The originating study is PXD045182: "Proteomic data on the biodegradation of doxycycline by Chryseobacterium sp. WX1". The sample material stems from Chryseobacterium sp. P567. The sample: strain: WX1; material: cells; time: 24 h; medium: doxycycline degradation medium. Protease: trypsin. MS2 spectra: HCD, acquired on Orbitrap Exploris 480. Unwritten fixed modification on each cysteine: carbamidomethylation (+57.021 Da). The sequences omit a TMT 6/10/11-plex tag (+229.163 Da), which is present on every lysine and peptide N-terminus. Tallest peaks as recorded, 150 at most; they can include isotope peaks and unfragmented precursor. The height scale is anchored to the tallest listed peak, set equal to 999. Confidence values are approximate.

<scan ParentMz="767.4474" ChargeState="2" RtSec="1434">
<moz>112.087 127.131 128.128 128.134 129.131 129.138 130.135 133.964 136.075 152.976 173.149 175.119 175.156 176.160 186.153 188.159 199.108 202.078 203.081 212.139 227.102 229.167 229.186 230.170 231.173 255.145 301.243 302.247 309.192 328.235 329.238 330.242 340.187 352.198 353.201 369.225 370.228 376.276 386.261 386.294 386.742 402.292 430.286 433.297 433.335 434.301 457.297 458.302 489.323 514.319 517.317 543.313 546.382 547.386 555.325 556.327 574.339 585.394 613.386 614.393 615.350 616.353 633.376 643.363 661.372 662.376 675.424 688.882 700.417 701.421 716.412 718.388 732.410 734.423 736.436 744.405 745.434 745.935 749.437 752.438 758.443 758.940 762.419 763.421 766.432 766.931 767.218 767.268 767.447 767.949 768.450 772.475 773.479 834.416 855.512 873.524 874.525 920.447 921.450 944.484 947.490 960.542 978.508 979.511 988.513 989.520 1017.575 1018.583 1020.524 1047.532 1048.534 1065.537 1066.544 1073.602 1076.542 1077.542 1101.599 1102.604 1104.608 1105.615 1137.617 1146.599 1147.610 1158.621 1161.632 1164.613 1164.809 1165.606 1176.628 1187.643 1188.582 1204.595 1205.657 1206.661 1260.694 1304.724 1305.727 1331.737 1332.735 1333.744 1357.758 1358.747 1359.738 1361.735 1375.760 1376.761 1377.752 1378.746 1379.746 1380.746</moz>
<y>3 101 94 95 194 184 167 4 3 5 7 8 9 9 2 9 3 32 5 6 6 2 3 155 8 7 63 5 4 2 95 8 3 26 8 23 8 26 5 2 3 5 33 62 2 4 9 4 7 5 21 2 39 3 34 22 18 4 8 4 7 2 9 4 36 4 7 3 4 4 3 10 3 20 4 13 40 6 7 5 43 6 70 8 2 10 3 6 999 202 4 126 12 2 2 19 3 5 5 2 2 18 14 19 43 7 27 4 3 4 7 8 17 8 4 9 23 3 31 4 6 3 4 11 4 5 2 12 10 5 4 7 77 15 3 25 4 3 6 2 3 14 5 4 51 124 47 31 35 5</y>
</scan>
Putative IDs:
- VTSGSTPEIGK (prob. 99%)
Mods: only the fixed ones
Formula: C61[13C]8H118N14[15N]2O22
Precursor error: -0.9 ppm
Matched intensity: 77%
Backbone bonds with an ion: 10 of 10
Protein: Nucleotide sugar dehydrogenase (EU348_16750, A0A411DQT2)
Position in protein: 180-190
Neutral mass: 1532.880 Da
Order not shown by the fragments: none
Peak annotations: 127.131 reporter ion, 128.128 reporter ion, 128.134 reporter ion, 129.131 reporter ion, 129.138 reporter ion, 130.135 reporter ion, 199.108 internal TP, 227.102 internal PE, 230.170 tag ion, 231.173 tag ion M+1, 301.243 a1, 302.247 a1 M+1, 329.238 b1, 330.242 b1 M+1, 340.187 internal PEI, 376.276 y1, 386.742 y5^2, 402.292 a2, 430.286 b2, 433.297 y2, 434.301 y2 M+1, 489.323 a3, 517.317 b3, 546.382 y3, 547.386 y3 M+1, 574.339 b4, 633.376 a5, 643.363 b5-H2O, 661.372 b5, 662.376 b5 M+1, 675.424 y4, 734.423 a6, 744.405 b6-H2O, 758.443 precursor-H2O^2, 758.940 precursor-H2O^2 M+1, 762.419 b6, 763.421 b6 M+1, 767.447 precursor^2, 767.949 precursor^2 M+1, 768.450 precursor^2 M+2, 772.475 y5, 773.479 y5 M+1, 855.512 y6-H2O, 873.524 y6, 874.525 y6 M+1, 988.513 b8, 989.520 b8 M+1, 1017.575 y8, 1018.583 y8 M+1, 1073.602 a9, 1101.599 b9, 1102.604 b9 M+1, 1104.608 y9, 1105.615 y9 M+1, 1158.621 b10, 1187.643 y10-H2O, 1205.657 y10, 1206.661 y10 M+1
Probably co-isolated: VQGVSYDSVPPR (2+, m/z 766.92): 175.119 y1, 369.225 y3, 457.297 b2, 514.319 b3, 555.325 y5, 613.386 b4, 700.417 b5, 920.447 y8, 978.508 b7, 1065.537 b8, 1076.542 y10, 1164.613 b9, 1204.595 y11